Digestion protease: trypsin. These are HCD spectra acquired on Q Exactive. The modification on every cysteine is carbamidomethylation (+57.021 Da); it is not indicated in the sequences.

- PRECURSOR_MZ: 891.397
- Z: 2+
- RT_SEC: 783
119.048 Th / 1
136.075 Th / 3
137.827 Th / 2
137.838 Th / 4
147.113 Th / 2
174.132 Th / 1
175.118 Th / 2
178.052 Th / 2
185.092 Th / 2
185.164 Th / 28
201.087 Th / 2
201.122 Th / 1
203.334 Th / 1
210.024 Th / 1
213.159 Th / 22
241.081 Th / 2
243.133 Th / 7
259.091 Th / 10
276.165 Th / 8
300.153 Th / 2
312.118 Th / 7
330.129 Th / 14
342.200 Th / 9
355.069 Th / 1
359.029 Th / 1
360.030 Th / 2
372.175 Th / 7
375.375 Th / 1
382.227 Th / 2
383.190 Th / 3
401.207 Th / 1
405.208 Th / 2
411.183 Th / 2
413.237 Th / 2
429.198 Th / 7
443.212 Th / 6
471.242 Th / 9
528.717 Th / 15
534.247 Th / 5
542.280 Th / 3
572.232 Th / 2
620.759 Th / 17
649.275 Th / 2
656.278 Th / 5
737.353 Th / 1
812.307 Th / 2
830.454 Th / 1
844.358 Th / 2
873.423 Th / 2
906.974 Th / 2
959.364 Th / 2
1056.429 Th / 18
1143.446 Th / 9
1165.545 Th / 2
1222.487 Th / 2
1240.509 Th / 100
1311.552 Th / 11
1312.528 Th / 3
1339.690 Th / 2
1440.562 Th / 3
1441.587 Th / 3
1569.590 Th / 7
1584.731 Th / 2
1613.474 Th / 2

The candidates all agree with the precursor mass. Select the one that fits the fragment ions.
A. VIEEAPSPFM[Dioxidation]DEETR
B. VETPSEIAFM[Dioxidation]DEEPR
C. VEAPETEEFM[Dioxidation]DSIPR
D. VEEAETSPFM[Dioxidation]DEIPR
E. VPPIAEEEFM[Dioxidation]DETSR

(A)

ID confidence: highly likely
Fragment matches: {"175.118": "y1", "276.165": "y2", "405.208": "y3", "534.247": "y4", "649.275": "y5", "812.307": "y6", "959.364": "y7", "1056.429": "y8", "528.717": "y8++", "1143.446": "y9", "572.232": "y9++", "1240.509": "y10", "620.759": "y10++", "1311.552": "y11", "656.278": "y11++", "213.159": "b2", "342.200": "b3", "471.242": "b4", "542.280": "b5", "1222.487": "y10-H2O", "185.164": "a2", "185.092": "int PS", "201.087": "int EA", "241.081": "int EE-H2O", "243.133": "int IE", "259.091": "int EE", "312.118": "int EEA-H2O", "330.129": "int EEA", "372.175": "int IEE", "443.212": "int IEEA"}